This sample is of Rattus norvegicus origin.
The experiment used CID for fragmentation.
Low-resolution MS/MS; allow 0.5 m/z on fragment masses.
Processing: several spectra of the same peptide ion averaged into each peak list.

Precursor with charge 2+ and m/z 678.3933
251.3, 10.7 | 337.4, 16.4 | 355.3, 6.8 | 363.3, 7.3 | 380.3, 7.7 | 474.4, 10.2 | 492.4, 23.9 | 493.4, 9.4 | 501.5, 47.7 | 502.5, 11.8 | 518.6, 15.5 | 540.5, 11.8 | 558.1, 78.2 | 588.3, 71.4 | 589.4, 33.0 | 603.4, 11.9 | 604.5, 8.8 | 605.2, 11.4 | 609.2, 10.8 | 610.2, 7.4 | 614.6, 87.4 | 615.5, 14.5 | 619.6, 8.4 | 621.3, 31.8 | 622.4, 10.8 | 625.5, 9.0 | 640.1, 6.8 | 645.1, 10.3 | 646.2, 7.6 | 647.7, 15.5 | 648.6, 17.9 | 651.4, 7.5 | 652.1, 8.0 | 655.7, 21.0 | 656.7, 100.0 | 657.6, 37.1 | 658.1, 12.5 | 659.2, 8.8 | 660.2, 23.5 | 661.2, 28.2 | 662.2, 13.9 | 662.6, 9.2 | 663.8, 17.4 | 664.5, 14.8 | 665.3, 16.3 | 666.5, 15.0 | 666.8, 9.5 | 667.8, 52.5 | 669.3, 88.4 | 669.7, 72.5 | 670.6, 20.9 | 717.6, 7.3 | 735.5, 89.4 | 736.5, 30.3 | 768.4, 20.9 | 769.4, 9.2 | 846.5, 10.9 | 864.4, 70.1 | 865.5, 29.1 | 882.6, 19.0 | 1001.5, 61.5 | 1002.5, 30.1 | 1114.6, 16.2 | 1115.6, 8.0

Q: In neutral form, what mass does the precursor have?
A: Taking the proton mass 1.00728 off the m/z and then multiplying by 2 gives 1354.772 Da.

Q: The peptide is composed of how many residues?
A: Residues: 11.

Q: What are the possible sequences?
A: {"KLLHEFPKSTR": "99%"}

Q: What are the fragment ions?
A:
735.5 → y6
669.3 → p-H2O 2+
614.6 → y10 2+
558.1 → y9 2+
588.3 → y5
864.4 → y7
1001.5 → y8
501.5 → y8 2+
589.4 → y5 isotope
621.3 → b5
736.5 → y6 isotope
1002.5 → y8 isotope
492.4 → b4
768.4 → b6
1114.6 → y9
603.4 → b5-H2O
622.4 → b5 isotope
493.4 → b4 isotope
769.4 → b6 isotope
1115.6 → y9 isotope
363.3 → y3
355.3 → b3

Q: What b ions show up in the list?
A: b3, b4, b5 and b6.